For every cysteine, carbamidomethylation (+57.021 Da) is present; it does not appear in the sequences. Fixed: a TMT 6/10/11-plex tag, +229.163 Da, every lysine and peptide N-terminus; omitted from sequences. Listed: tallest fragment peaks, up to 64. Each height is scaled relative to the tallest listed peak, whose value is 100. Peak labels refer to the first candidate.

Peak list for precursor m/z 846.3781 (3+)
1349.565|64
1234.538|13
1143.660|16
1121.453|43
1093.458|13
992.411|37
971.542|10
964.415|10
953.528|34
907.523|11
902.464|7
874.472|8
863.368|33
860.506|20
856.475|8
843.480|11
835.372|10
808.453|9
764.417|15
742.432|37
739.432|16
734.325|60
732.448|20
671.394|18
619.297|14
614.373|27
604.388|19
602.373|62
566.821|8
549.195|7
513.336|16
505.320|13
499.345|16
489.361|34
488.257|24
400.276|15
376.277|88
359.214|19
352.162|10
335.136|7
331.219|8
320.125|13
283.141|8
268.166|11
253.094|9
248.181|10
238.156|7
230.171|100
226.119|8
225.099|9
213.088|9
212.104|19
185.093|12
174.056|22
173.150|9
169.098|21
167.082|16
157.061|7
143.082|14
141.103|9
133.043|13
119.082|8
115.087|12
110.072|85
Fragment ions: H immonium at 110.072, internal PN at 212.104, internal DH-CO at 225.099, tag ion at 230.171, internal DH at 253.094, internal PNA at 283.141, a1 at 331.219, b1 at 359.214, y1 at 376.277, b2 at 488.257, y2 at 505.320, y3 at 602.373, b3 at 619.297, y4-H3PO4 at 671.394, b4 at 734.325, y5-H3PO4 at 742.432, a5 at 835.372, y6-H3PO4 at 856.475, b5 at 863.368, y7-H3PO4 at 953.528, a6 at 964.415, b6 at 992.411, a7 at 1093.458, b7 at 1121.453, b8 at 1234.538, b9 at 1349.565
Assignment: EEMDEEELDHPNAS(ph)PEK
Confidence in the match: secure
Modifications: phosphorylation on S14 | Calculated mass: 2536.1082 Da | Precursor mass error: +1.7 ppm | Intensity explained: 63% | Backbone bonds with an ion: 12 of 16 | Order not fixed by the main ion series: H10-S14

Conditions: The sample was taken from Mus musculus. Conditions of this sample: strain: C57BL/6J; material: pancreatic islets.